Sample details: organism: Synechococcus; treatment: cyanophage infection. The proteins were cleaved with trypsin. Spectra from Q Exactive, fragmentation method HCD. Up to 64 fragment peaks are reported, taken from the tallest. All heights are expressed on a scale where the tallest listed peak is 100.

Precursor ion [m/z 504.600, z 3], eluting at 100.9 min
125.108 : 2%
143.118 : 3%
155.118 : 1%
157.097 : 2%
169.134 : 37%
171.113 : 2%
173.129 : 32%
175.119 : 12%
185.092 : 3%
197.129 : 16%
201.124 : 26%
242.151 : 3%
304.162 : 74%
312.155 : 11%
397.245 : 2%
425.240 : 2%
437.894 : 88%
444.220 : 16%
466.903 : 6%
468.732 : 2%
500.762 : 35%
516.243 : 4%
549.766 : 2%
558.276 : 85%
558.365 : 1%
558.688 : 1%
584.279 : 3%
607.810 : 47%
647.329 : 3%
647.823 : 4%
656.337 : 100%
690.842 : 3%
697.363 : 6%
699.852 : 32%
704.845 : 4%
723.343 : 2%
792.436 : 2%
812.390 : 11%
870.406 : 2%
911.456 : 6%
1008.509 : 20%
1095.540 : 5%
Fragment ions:
175.12: y1
304.16: y2
516.24: y4
444.22: y8^2
500.76: y9^2
558.28: y10^2
607.81: y11^2
656.34: y12^2
437.89: y12^3
699.85: y13^2
466.90: y13^3
201.12: b2
397.25: b4
870.41: y8-NH3
549.77: y10-NH3^2
647.33: y12-H2O^2
647.82: y12-NH3^2
690.84: y13-H2O^2
173.13: a2
143.12: internal LG-CO
157.10: internal SP-CO
169.13: internal PV-CO
171.11: internal LG
185.09: internal SP
197.13: internal PV
242.15: internal LGA
312.16: internal PVD
425.24: internal PVDL
Putative IDs:
- ISPVDLGASRPDER (99%)
Formula: C63H106N20O23 | Bond coverage: 9 of 13 | Peptide ends: one end was not made by the enzyme | Residues whose order the peaks leave open: G7-R10, P11-D12